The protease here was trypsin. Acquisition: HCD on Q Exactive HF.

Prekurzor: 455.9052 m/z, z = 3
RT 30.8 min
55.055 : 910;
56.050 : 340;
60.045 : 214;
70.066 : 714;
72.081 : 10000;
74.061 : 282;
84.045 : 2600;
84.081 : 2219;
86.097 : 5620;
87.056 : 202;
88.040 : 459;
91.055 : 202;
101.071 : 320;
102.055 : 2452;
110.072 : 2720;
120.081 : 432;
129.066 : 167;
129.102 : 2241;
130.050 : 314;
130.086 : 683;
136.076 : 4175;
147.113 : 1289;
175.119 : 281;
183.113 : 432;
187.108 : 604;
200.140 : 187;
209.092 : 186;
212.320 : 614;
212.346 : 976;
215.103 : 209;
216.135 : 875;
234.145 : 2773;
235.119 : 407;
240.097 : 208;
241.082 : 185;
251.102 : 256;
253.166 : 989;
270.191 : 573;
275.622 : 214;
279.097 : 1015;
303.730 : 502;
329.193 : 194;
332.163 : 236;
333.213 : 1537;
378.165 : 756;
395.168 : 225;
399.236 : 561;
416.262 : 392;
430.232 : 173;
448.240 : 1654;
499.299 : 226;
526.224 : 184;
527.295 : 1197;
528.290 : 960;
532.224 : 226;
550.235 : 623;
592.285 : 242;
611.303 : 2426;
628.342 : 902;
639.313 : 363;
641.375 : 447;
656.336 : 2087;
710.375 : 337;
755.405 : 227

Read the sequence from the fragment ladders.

With m/z 455.9052 and charge 3+, the precursor has a neutral mass of 1364.694 Da.

Start at 19.018 (water plus a proton) and follow the y series from the C-terminus:
y1 147.113: +128.095 = K
y2 234.145: +87.032 = S
y3 333.213: +99.068 = V
y4 448.240: +115.027 = D
y5 611.303: +163.063 = Y
y6 710.375: +99.072 = V
Whole peptide (MH+) minus the last y ion: 655.33 = a stretch of undetermined residues

b-ion series, N-terminus onward, starting at 1.007 (a proton):
b2 270.191: +269.184 = a gap (could be L/I + R, in either order)
b3 399.236: +129.045 = E
b4 527.295: +128.059 = Q
b5 656.336: +129.041 = E
b6 755.405: +99.069 = V

Reading, N- to C-terminus: [gap 269.184]EQEVYDVSK (unresolved stretches are given as masses).

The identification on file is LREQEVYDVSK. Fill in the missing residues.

Gap 269.184 -> LR (269.185)
Whole peptide: calculated 1364.694 Da, measured 1364.694.

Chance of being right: 99%
Peak labels: 60.045 = immonium S, 72.081 = immonium V, 74.061 = y1^2, 84.045 = immonium E-H2O, 84.081 = immonium K-NH3, 86.097 = immonium L/I, 88.040 = immonium D, 101.071 = immonium Q, 102.055 = immonium E, 129.102 = y1-H2O, 130.086 = y1-NH3, 136.076 = immonium Y, 147.113 = y1, 187.108 = internal-VS, 215.103 = internal-DV, 216.135 = y2-H2O, 234.145 = y2, 251.102 = internal-YD-CO, 253.166 = b2-NH3, 270.191 = b2, 279.097 = internal-YD, 333.213 = y3, 378.165 = internal-VYD, 399.236 = b3, 430.232 = y4-H2O, 448.240 = y4, 499.299 = a4, 527.295 = b4, 611.303 = y5, 628.342 = a5, 639.313 = b5-NH3, 656.336 = b5, 710.375 = y6, 755.405 = b6